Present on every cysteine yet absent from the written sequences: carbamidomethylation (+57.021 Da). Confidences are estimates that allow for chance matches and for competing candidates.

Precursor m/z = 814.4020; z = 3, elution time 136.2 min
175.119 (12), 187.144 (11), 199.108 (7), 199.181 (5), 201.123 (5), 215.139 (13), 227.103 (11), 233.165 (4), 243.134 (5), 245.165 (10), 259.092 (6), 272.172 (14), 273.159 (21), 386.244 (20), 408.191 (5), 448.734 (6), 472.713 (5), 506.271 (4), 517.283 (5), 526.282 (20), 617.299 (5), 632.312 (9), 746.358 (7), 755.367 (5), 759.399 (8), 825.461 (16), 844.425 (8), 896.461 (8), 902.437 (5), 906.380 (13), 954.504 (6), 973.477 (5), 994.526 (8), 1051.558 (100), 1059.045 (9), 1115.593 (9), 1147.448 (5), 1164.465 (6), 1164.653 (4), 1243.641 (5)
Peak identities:
1051.558 → y8
273.159 → b2
526.282 → y8^2
386.244 → b3
825.461 → y6
215.139 → int. EL-CO
906.380 → b7
175.119 → y1
227.103 → int. PE
245.165 → a2
632.312 → b5
759.399 → y12-H2O^2
746.358 → b6
199.108 → int. PE-CO
954.504 → y7
1164.465 → b9
259.092 → int. EE
517.283 → b4
243.134 → int. EL
1147.448 → b9-NH3
Best candidate: [+26.0157]-VFIMDNCEELIPEYLNFIR, probability 85%
Mods: an acetaldehyde adduct on the N-terminus | Calculated mass: 2440.1807 Da | Matched intensity: 70% | Bond coverage: 11 of 18 | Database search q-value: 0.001 | Measured neutral mass: 2440.184 Da

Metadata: Sample from Homo sapiens. Peptides were generated by digestion with trypsin. Instrument: Q Exactive Plus (fragmentation by HCD).